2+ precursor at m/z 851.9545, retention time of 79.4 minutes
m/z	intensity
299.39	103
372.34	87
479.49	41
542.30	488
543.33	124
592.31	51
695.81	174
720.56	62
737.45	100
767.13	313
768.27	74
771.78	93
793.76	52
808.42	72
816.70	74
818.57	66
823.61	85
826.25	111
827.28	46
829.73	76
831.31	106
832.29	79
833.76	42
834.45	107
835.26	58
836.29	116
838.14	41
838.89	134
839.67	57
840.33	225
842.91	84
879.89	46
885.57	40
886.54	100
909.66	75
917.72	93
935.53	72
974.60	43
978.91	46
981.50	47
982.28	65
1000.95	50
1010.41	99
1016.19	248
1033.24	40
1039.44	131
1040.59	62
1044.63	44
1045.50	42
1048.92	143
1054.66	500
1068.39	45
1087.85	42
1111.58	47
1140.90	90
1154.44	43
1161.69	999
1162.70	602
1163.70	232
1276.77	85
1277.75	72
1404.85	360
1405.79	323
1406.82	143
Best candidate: [+57.0215]-LKGADPEETILNAFK - 0.75; else LK[+57.0215]GADPEETILNAFK - 0.10
Taxon: Mus musculus
Interpreted peaks, taking the likeliest candidate:
b2	299.39
y4	479.49
b5	542.30
b5 M+1	543.33
y5	592.31
y14++	767.13
parent-H2O++	842.91
y8-H2O	917.72
y8	935.53
b9-NH3	981.50
b10	1111.58
y10	1161.69
y10 M+1	1162.70
y11	1276.77
y11 M+1	1277.75
y13	1404.85
y13 M+1	1405.79

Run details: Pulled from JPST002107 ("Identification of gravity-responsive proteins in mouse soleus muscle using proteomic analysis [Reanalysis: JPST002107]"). Material from Mus musculus was analysed. The sample: strain: C57BL/6J; material: soleus muscle; treatment: hypergravity. Digestion of the proteins employed trypsin. Acquisition instrument: LTQ Orbitrap Elite. Fragment masses are of low resolution, good to about 0.5 m/z.